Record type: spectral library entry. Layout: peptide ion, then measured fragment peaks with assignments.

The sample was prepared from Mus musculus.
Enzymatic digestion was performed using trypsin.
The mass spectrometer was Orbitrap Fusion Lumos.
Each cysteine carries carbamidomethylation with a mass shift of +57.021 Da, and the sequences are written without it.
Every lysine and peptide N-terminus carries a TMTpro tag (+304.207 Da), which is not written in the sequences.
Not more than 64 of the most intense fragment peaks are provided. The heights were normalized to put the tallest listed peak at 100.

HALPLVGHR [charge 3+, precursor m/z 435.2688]
110.071 -- 30 "immonium H" / 112.087 -- 2 "immonium R-NH3" / 116.070 -- 3 / 120.081 -- 15 / 136.075 -- 9 / 155.081 -- 2
155.092 -- 2 / 157.097 -- 6 "int VG" / 158.092 -- 8 "y1-NH3" / 167.081 -- 3 / 167.092 -- 4 "int GH-CO" / 175.119 -- 42 "y1"
178.061 -- 3 / 183.149 -- 28 "int LP-CO" / 185.092 -- 3 / 195.087 -- 11 "int GH" / 207.141 -- 3 / 207.643 -- 56
211.144 -- 14 "int LP" / 221.139 -- 3 / 221.640 -- 79 "b1^2" / 223.107 -- 3 / 230.170 -- 10 / 232.177 -- 2
243.161 -- 5 / 248.194 -- 5 / 252.145 -- 5 / 274.129 -- 4 / 294.156 -- 5 "int VGH" / 295.151 -- 7 "y2-NH3"
305.214 -- 32 "tag ion" / 309.167 -- 3 / 312.178 -- 3 "y2" / 322.240 -- 3 / 323.225 -- 10 / 348.256 -- 3
352.172 -- 11 "y3-NH3" / 364.251 -- 4 / 369.199 -- 20 "y3" / 388.288 -- 5 / 392.246 -- 11 / 414.278 -- 24 "a1"
442.273 -- 100 "b1" / 451.241 -- 8 "y4-NH3" / 451.319 -- 21 / 468.267 -- 47 "y4" / 476.298 -- 5 / 485.315 -- 11 "a2"
504.293 -- 4 "int PLVGH" / 513.310 -- 76 "b2" / 521.316 -- 3 / 522.267 -- 5 / 548.372 -- 2 / 564.325 -- 4 "y5-NH3"
581.351 -- 36 "y5" / 598.399 -- 12 "a3" / 618.371 -- 4 / 626.394 -- 16 "b3" / 660.394 -- 2 / 661.378 -- 10 "y6-NH3"
678.404 -- 77 "y6" / 685.330 -- 9 / 772.361 -- 20 / 835.587 -- 5
Confidence: very high

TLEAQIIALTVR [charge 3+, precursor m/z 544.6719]
110.071 -- 4 / 120.080 -- 12 / 157.133 -- 4 "int IA-CO" / 158.092 -- 3 "y1-NH3" / 173.128 -- 5 "int TV-CO" / 175.119 -- 16 "y1"
185.128 -- 5 "int IA" / 197.128 -- 4 "int LT-H2O" / 199.180 -- 5 / 200.103 -- 11 "int AQ" / 201.123 -- 5 "int TV" / 214.155 -- 3
215.139 -- 3 "int LT" / 229.100 -- 5 / 230.170 -- 6 / 257.160 -- 5 "y2-NH3" / 268.165 -- 4 "int ALT-H2O" / 274.187 -- 5 "y2"
286.176 -- 3 "int ALT" / 298.212 -- 4 "int IIA" / 305.214 -- 10 "tag ion" / 324.697 -- 7 / 358.143 -- 7 / 358.208 -- 6 "y3-NH3"
360.216 -- 11 / 375.234 -- 9 "y3" / 376.251 -- 6 / 388.251 -- 5 / 388.287 -- 4 / 404.282 -- 5
406.261 -- 23 "b1" / 418.298 -- 5 / 434.256 -- 3 / 451.319 -- 19 / 488.318 -- 25 "y4" / 491.350 -- 3 "a2"
501.334 -- 4 "b2-H2O" / 517.366 -- 5 / 519.345 -- 36 "b2" / 523.319 -- 4 / 533.324 -- 4 / 559.355 -- 74 "y5"
565.297 -- 6 / 565.362 -- 12 / 620.393 -- 7 "a3" / 632.367 -- 4 / 638.345 -- 6 / 646.409 -- 10
648.387 -- 100 "b3" / 653.417 -- 4 / 672.439 -- 91 "y6" / 696.337 -- 4 / 719.424 -- 41 "b4" / 736.451 -- 10
782.398 -- 15 / 785.522 -- 41 "y7" / 819.488 -- 10 "a5" / 846.480 -- 3 / 847.482 -- 74 "b5" / 867.487 -- 3
895.482 -- 8 / 896.554 -- 7 "y8-NH3" / 913.580 -- 8 "y8" / 960.566 -- 9 "b6"
Confidence: very high

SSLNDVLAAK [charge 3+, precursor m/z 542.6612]
110.071 -- 7 / 120.080 -- 6 / 136.075 -- 2 / 157.133 -- 3 "int LA-CO" / 159.091 -- 6 / 175.118 -- 3
185.128 -- 2 "int LA" / 187.107 -- 2 / 213.050 -- 2 / 230.077 -- 7 "int ND" / 230.170 -- 8 / 232.176 -- 1
264.676 -- 1 / 275.124 -- 4 / 284.124 -- 1 / 287.679 -- 1 / 296.684 -- 2 / 305.214 -- 9 "tag ion"
323.224 -- 8 / 326.134 -- 2 / 349.304 -- 3 / 376.251 -- 2 / 386.156 -- 3 / 388.287 -- 3
388.708 -- 2 / 392.246 -- 6 "b1" / 404.167 -- 2 / 404.282 -- 2 / 418.298 -- 3 / 433.272 -- 4
450.316 -- 2 / 451.319 -- 35 "y1" / 461.267 -- 7 "b2-H2O" / 475.319 -- 2 / 479.277 -- 23 "b2" / 509.304 -- 2
517.251 -- 4 / 521.353 -- 2 / 522.356 -- 33 "y2" / 546.356 -- 2 / 550.387 -- 2 / 564.366 -- 4 "a3"
574.351 -- 2 "y8^2" / 588.403 -- 2 / 592.361 -- 22 "b3" / 593.393 -- 31 "y3" / 604.361 -- 6 / 630.334 -- 2
661.381 -- 2 / 703.391 -- 2 / 706.403 -- 12 "b4" / 706.477 -- 12 "y4" / 708.398 -- 2 / 741.420 -- 2
758.393 -- 5 / 761.482 -- 2 / 804.405 -- 4 "b5-NH3" / 820.427 -- 4 / 821.430 -- 100 "b5" / 875.477 -- 2
892.502 -- 3 "a6" / 920.498 -- 16 "b6" / 944.470 -- 2 / 1116.667 -- 2
Confidence: very high

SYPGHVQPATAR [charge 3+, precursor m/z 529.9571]
110.071 -- 34 "immonium H" / 136.075 -- 4 "immonium Y" / 158.092 -- 5 "y1-NH3" / 169.097 -- 3 / 175.119 -- 22 "y1" / 187.071 -- 3
209.139 -- 3 / 212.139 -- 2 / 226.118 -- 4 / 230.170 -- 9 / 255.144 -- 3 / 262.150 -- 3
286.150 -- 2 / 305.214 -- 6 "tag ion" / 323.171 -- 5 / 323.224 -- 2 / 340.197 -- 5 / 341.181 -- 4 "int PATA"
352.197 -- 3 / 376.251 -- 4 / 383.203 -- 6 / 392.245 -- 9 "b1" / 418.240 -- 2 "y4" / 437.250 -- 9
447.288 -- 3 / 449.267 -- 11 / 451.319 -- 10 / 463.229 -- 3 / 480.256 -- 25 / 497.282 -- 15 "y5-H2O"
498.266 -- 4 "y5-NH3" / 515.292 -- 25 "y5" / 518.266 -- 5 / 527.313 -- 4 "a2" / 534.356 -- 8 / 537.296 -- 3
555.308 -- 17 "b2" / 562.351 -- 26 / 608.314 -- 3 / 625.340 -- 3 "y6-H2O" / 626.324 -- 7 "y6-NH3" / 631.351 -- 4
643.351 -- 11 "y6" / 681.388 -- 3 "a4" / 709.382 -- 42 "b4" / 742.419 -- 17 "y7" / 818.446 -- 13 "a5" / 829.462 -- 6
838.518 -- 4 / 846.441 -- 9 "b5" / 884.477 -- 3 / 885.484 -- 4 / 886.483 -- 8 / 898.492 -- 12
899.490 -- 14 / 900.498 -- 15 / 901.499 -- 33 / 902.502 -- 34 / 903.434 -- 6 / 903.505 -- 100
932.501 -- 3 / 936.497 -- 4 "y9" / 1033.549 -- 8 "y10" / 1058.625 -- 66
Confidence: very high

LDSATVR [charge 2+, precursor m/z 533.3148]
110.071 -- 32 / 114.055 -- 24 / 136.075 -- 10 / 158.092 -- 15 "y1-NH3" / 173.128 -- 8 / 175.118 -- 76 "y1"
186.123 -- 8 / 201.123 -- 7 / 227.066 -- 6 / 228.097 -- 54 / 230.170 -- 41 / 232.177 -- 8
242.113 -- 7 / 245.076 -- 22 / 257.160 -- 11 "y2-NH3" / 273.071 -- 14 / 274.187 -- 10 "y2" / 282.144 -- 10
299.171 -- 25 / 305.214 -- 49 "tag ion" / 323.224 -- 12 / 327.166 -- 19 / 358.208 -- 8 "y3-NH3" / 376.287 -- 9
388.287 -- 12 / 390.303 -- 7 "a1" / 404.282 -- 23 / 418.298 -- 21 "b1" / 419.257 -- 9 / 420.260 -- 14
433.272 -- 7 / 434.256 -- 6 / 446.271 -- 7 "y4" / 451.319 -- 67 / 452.282 -- 8 / 474.229 -- 7
489.277 -- 7 / 505.329 -- 10 "a2" / 515.293 -- 8 "y5-H2O" / 552.367 -- 29 / 620.357 -- 19 "b3" / 631.304 -- 7 "y6-NH3"
648.330 -- 9 "y6" / 667.393 -- 9 / 668.396 -- 12 / 686.382 -- 11 / 691.393 -- 22 "b4" / 720.419 -- 7
738.431 -- 8 / 739.433 -- 16 / 774.430 -- 14 "b5-H2O" / 792.440 -- 18 "b5" / 836.458 -- 14 / 888.462 -- 14
890.471 -- 10 / 891.473 -- 27 / 893.477 -- 22 / 905.487 -- 29 / 907.494 -- 28 / 908.495 -- 41
909.498 -- 47 / 910.500 -- 100 / 910.570 -- 9 / 937.494 -- 9
Confidence: high